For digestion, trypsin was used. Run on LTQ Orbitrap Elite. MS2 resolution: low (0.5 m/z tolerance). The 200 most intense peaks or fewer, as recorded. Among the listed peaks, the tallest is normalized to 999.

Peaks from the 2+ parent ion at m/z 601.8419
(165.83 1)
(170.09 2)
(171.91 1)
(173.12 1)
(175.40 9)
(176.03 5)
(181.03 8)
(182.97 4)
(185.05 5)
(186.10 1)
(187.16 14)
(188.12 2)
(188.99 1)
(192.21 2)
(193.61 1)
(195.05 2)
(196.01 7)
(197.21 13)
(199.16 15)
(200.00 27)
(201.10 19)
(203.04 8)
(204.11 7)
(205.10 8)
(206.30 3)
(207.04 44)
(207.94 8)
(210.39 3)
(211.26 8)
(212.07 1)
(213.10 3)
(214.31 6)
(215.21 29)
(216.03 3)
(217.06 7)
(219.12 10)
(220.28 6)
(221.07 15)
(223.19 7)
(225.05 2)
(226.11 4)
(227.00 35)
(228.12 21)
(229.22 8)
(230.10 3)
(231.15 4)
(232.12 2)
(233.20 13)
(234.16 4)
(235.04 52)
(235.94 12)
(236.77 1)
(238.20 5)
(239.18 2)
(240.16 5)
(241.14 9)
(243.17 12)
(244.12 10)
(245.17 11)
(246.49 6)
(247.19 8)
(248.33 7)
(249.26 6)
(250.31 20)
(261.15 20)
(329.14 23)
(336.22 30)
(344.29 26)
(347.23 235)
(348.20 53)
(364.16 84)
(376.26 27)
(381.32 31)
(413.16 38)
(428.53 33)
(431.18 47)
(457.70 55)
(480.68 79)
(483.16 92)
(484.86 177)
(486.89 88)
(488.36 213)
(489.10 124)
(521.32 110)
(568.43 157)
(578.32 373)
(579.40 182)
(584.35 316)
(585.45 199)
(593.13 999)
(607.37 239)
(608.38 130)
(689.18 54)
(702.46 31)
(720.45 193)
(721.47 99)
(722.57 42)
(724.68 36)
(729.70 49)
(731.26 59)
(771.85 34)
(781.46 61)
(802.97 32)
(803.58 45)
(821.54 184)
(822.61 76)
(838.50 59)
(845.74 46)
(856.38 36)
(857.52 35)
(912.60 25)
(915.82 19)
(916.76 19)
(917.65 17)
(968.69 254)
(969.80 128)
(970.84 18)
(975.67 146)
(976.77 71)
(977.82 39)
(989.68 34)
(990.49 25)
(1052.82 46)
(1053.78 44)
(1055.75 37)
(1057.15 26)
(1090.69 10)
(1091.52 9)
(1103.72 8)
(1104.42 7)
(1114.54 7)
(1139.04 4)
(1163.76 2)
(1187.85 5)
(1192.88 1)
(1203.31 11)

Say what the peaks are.
347.23 = y3 +PVK[Label:2H(4)], 607.37 = y5 +PY, 720.45 = y6 +L, 821.54 = y7 +T, 968.69 = y8 +F, 484.86 = y8^2+, 1055.75 = y9 +S, 235.04 = b2 +FS, 483.16 = b4 +FT, 856.38 = b7 +LPY, 702.46 = y6-18, 803.58 = y7-18, 364.16 = b3-18, 578.32 = b5-18, 838.50 = b7-18, 207.04 = a2, 593.13 = p-18^2+, 579.40 = b5-18 isotope, 721.47 = y6 isotope, 822.61 = y7 isotope, 969.80 = y8 isotope

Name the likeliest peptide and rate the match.
FSFTLPYPVK[Label:2H(4)]
Probability: 0.99

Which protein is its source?
Very-long-chain (3R)-3-hydroxyacyl-CoA dehydratase 3 (HACD3, Q9P035), residues 310 to 319.

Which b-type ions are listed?
b2, b4 and b7.